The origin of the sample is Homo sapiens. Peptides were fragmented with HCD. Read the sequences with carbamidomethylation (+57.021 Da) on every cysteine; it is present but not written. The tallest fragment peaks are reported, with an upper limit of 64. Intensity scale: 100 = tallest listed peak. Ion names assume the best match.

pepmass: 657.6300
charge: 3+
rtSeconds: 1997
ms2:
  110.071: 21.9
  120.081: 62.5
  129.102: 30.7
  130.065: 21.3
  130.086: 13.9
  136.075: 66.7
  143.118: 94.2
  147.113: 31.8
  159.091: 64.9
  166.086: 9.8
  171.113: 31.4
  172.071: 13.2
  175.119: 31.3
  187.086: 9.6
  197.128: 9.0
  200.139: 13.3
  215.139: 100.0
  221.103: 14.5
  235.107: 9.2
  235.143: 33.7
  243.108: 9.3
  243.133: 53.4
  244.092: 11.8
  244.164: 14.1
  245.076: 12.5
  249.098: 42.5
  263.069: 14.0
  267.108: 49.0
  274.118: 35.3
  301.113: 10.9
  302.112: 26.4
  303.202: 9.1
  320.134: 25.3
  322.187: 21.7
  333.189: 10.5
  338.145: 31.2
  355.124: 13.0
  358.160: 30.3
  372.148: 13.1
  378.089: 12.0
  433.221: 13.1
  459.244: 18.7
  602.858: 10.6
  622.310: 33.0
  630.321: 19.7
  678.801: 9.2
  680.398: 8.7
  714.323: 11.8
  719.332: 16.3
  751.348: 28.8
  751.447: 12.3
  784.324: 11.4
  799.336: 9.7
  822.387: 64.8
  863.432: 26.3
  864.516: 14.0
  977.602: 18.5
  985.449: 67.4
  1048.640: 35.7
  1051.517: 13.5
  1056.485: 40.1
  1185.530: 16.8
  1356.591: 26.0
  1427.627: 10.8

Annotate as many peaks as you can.
215.139 -> a2, 985.449 -> y7, 136.075 -> imm. Y, 159.091 -> imm. W, 822.387 -> y6, 120.081 -> imm. F, 243.133 -> b2, 1056.485 -> y8, 274.118 -> DW-CO internal, 622.310 -> y4, 175.119 -> y1, 358.160 -> b3, 751.348 -> y5, 302.112 -> DW internal, 1356.591 -> y11, 110.071 -> imm. H, 322.187 -> y2, 459.244 -> y3, 1185.530 -> y9, 172.071 -> GN internal, 372.148 -> AGNE internal, 245.076 -> ED internal, 714.323 -> y12²⁺, 244.092 -> NE internal, 301.113 -> GNE internal, 1427.627 -> y12, 243.108 -> AGN internal, 235.107 -> AY internal, 678.801 -> y11²⁺

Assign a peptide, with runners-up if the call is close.
LEDWAGNEAYAEYHFR [99%]

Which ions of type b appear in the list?
b2 and b3.